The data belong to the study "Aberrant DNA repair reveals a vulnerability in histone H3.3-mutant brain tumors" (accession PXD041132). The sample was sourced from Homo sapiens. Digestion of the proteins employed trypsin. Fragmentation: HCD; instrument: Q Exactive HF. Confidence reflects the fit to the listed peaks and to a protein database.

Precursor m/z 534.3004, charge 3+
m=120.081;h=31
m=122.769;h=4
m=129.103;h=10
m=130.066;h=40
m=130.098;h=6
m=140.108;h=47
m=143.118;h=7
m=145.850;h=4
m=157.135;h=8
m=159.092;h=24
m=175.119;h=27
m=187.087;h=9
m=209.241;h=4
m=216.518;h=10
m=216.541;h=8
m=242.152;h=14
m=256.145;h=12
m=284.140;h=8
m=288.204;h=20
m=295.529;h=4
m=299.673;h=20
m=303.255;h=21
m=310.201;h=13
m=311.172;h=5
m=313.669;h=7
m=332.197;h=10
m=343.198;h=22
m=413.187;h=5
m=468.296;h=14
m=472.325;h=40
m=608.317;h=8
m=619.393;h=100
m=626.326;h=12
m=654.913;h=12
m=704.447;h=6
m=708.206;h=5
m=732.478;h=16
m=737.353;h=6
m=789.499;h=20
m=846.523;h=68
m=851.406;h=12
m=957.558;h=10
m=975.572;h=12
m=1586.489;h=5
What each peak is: y1 = 175.119 | y2 = 288.204 | y3 = 472.325 | y4 = 619.393 | y4 2+ = 310.201 | y5 = 732.478 | y6 = 789.499 | y7 = 846.523 | y8 = 975.572 | b2 = 242.152 | b3 = 343.198 | b5 = 626.326 | b5 2+ = 313.669 | y8-H2O = 957.558 | b5-H2O = 608.317 | b8-H2O = 851.406 | a1 = 157.135 | internal-PW-CO = 256.145 | internal-PW = 284.140 | internal-FK[Propionyl] = 332.197 | immonium F = 120.081 | immonium W = 159.092
Best match: [Propionyl]-KGTPWEGGLFK[Propionyl]LR (45%); or K[Propionyl]GTPWEGGLFK[Propionyl]LR (45%)
Protein match: SUMO-conjugating enzyme UBC9 (UBE2I, P63279) | Protein positions: 49-61 | Taxon: Homo sapiens